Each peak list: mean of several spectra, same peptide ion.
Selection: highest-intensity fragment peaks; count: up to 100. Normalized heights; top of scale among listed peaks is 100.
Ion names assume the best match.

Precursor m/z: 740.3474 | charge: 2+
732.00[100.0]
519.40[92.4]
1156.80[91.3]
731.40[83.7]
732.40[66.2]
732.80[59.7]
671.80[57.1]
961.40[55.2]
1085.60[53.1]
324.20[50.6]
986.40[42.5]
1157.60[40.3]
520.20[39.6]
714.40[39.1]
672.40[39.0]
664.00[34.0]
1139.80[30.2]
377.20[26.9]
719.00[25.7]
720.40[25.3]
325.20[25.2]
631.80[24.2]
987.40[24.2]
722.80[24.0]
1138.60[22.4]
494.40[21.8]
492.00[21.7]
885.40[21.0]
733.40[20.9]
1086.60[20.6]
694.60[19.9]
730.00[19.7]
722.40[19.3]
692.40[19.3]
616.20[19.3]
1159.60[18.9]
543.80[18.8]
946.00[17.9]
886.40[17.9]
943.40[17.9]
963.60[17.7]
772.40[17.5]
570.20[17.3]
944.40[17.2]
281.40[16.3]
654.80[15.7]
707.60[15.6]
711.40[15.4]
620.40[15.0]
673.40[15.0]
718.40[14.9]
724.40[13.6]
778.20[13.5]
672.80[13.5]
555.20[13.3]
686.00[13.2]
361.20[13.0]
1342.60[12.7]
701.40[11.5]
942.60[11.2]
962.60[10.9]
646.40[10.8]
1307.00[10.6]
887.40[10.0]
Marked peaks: y4 (519.40) | y10 (1156.80) | parent-H2O^2 (731.40) | y11^2 (671.80) | b8 (961.40) | y9 (1085.60) | b2 (324.20) | y8 (986.40) | b3-H2O (377.20) | y8 isotope (987.40) | y10-H2O (1138.60) | b4 (494.40) | y7 (885.40) | y9 isotope (1086.60) | b6-NH3 (692.40) | b8-H2O (943.40) | y2 (361.20) | y11 (1342.60) | b8 isotope (962.60)
Peptide: HWAVTNHDGTWR 99%
PTMs: none; Calculated mass: 1478.6803 Da; Intensity explained: 41%; Backbone bonds with an ion: 7 of 11

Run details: Sample species: Danio rerio. Peptide fragmentation: CID. Low-resolution MS/MS; allow 0.5 m/z on fragment masses.